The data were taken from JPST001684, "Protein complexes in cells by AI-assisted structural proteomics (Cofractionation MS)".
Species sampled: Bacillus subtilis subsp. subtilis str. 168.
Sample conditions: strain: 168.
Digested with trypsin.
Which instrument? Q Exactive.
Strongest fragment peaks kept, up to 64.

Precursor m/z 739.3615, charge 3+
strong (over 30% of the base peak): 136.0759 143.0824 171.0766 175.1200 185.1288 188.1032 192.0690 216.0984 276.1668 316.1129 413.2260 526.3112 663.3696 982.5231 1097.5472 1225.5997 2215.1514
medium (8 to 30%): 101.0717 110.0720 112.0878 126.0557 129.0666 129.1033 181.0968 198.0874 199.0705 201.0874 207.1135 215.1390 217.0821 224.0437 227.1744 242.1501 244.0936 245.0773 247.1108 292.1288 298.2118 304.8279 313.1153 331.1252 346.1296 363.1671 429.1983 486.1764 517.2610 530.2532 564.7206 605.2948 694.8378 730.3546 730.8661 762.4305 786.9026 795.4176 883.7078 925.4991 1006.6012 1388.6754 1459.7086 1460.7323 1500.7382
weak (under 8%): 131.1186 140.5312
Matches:
#1 NTDEALLAYQN[Deamidated]GYVHLHTR	secure
PTMs: deamidation on N11 | Molecular formula: C97H146N28O32 | Monoisotopic mass: 2215.0658 Da | Share of listed intensity explained: 71% | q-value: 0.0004 | From protein: DNA-directed RNA polymerase subunit beta' (rpoC, P37871) | Precursor neutral mass: 2215.063 Da | Residues the ladder does not order: N1-T2, E4-L6
Fragment matches: 175.12 [y1], 276.17 [y2], 413.23 [y3], 207.11 [y3++], 526.31 [y4], 663.37 [y5], 762.43 [y6], 925.50 [y7], 982.52 [y8], 1097.55 [y9], 1225.60 [y10], 1388.68 [y11], 694.84 [y11++], 1459.71 [y12], 730.35 [y12++], 786.90 [y13++], 216.10 [b2], 331.13 [b3], 198.09 [b2-H2O], 199.07 [b2-NH3], 313.12 [b3-H2O], 188.10 [a2], 185.13 [internal AL], 201.09 [internal EA], 217.08 [internal TD], 227.17 [internal LL], 244.09 [internal QN[Deamidated]], 245.08 [internal DE], 292.13 [internal YQ], 298.21 [internal ALL], 316.11 [internal DEA], 363.17 [internal AYQ], 429.20 [internal DEAL], 101.07 [Imm-Q], 110.07 [Imm-H], 112.09 [Imm-R-NH3], 136.08 [Imm-Y]